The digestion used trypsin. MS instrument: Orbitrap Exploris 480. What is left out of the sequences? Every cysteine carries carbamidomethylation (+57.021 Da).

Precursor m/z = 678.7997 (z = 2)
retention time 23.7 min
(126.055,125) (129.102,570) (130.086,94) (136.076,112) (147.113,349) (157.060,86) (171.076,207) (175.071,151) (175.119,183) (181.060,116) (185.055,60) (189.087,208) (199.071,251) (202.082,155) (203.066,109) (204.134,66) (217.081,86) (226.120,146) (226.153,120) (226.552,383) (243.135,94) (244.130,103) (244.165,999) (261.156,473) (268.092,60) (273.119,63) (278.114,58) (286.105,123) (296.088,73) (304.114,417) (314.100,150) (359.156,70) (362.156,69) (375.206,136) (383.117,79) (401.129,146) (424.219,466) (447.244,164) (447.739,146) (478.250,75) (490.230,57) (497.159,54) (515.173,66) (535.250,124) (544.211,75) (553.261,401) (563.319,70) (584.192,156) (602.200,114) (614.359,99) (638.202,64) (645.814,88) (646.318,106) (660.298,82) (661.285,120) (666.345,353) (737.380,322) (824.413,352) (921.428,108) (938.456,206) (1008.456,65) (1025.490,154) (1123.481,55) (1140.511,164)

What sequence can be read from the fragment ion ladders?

Precursor m/z 678.7997, charge 2+, neutral mass 1355.585 Da.

The y-ion series, read from the C-terminus, with a start of 19.018 (water plus a proton):
y1 147.113: +128.095 = K
y2 261.156: +114.043 = N
y3 424.219: +163.063 = Y
y4 553.261: +129.042 = E
y5 666.345: +113.084 = L/I
y6 737.380: +71.035 = A
y7 824.413: +87.033 = S
y8 938.456: +114.043 = N
y9 1025.490: +87.034 = S
y10 1140.511: +115.021 = D
Last y ion to whole peptide (MH+): 216.08 = a gap consistent with D + T, or E + S

That gives <216.08>DSNSALEYNK; these steps do not settle the rest. Read L as L or I.

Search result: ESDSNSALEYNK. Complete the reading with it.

- ES: calculated 216.075, observed 216.08
Total: 1355.584 Da calculated, 1355.585 Da from the precursor.

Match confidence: 99%
Peak annotations: 129.102 -> y1-H2O, 130.086 -> y1-NH3, 136.076 -> Y immonium, 147.113 -> y1, 175.071 -> internal SD-CO, 185.055 -> internal SD-H2O, 189.087 -> a2, 199.071 -> b2-H2O, 202.082 -> internal SN, 203.066 -> internal SD, 217.081 -> b2, 243.135 -> internal LE, 244.130 -> y2-NH3, 261.156 -> y2, 273.119 -> internal NSA, 278.114 -> internal YN, 304.114 -> a3, 314.100 -> b3-H2O, 401.129 -> b4-H2O, 424.219 -> y3, 515.173 -> b5-H2O, 535.250 -> y4-H2O, 553.261 -> y4, 602.200 -> b6-H2O, 666.345 -> y5, 737.380 -> y6, 824.413 -> y7, 921.428 -> y8-NH3, 938.456 -> y8, 1008.456 -> y9-NH3, 1025.490 -> y9, 1123.481 -> y10-NH3, 1140.511 -> y10